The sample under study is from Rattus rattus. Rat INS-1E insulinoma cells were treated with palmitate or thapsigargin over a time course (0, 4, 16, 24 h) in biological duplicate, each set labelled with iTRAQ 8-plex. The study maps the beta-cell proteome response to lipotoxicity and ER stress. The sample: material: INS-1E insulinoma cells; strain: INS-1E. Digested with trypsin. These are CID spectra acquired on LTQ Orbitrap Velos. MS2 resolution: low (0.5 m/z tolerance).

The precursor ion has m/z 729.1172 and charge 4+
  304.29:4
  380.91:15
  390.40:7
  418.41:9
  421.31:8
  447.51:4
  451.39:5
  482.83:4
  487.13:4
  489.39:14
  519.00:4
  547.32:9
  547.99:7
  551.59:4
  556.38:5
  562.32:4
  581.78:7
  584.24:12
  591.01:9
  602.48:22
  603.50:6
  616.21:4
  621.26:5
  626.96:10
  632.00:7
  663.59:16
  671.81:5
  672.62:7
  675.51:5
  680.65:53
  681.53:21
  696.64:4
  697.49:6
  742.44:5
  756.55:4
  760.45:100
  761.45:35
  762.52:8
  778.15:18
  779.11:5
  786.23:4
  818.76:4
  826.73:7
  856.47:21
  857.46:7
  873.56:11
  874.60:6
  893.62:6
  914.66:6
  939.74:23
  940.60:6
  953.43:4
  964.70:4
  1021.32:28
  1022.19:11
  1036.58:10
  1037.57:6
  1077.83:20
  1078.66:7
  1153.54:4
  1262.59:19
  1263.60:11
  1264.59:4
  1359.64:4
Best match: [iTRAQ8plex]-LALPGHAESYNPPPEYLPTEEER, probability 0.99
Modifications: an iTRAQ 8-plex tag on the N-terminus; Calculated mass: 2912.4499 Da; Precursor error: -3.5 ppm; Explained intensity: 74%; Cleavages seen: 16 of 22; Protein match: Ribosome biogenesis protein BOP1 (Bop1, Q562C2); Protein positions: 290-312; Neutral mass: 2912.440 Da; Order taken from the database: P4-G5, N11-P12, P14-E15, P18-T19, E22-R23
Marked peaks:
| m/z | ion |
|---|---|
| 304.29 | y2+ |
| 380.91 | y6++ |
| 390.40 | a1+ |
| 418.41 | b1+ |
| 447.51 | b6++ |
| 489.39 | b2+ |
| 547.32 | b8++ |
| 562.32 | y4+ |
| 591.01 | b9++ |
| 602.48 | b3+ |
| 603.50 | b3+ isotope |
| 632.00 | y10++ |
| 663.59 | b10-H2O++ or y5+ |
| 672.62 | b10++ |
| 680.65 | y11++ |
| 742.44 | y6-H2O+ |
| 756.55 | b5+ |
| 760.45 | y6+ |
| 761.45 | y6+ isotope |
| 778.15 | b12++ |
| 856.47 | y7-NH3+ |
| 857.46 | y7-NH3+ isotope |
| 873.56 | y7+ |
| 874.60 | y7+ isotope |
| 893.62 | b6+ |
| 939.74 | b15++ |
| 964.70 | b7+ |
| 1021.32 | b16++ |
| 1036.58 | y8+ |
| 1037.57 | y8+ isotope |
| 1077.83 | b17++ |
| 1262.59 | y10+ |
| 1263.60 | y10+ isotope |
| 1359.64 | y11+ |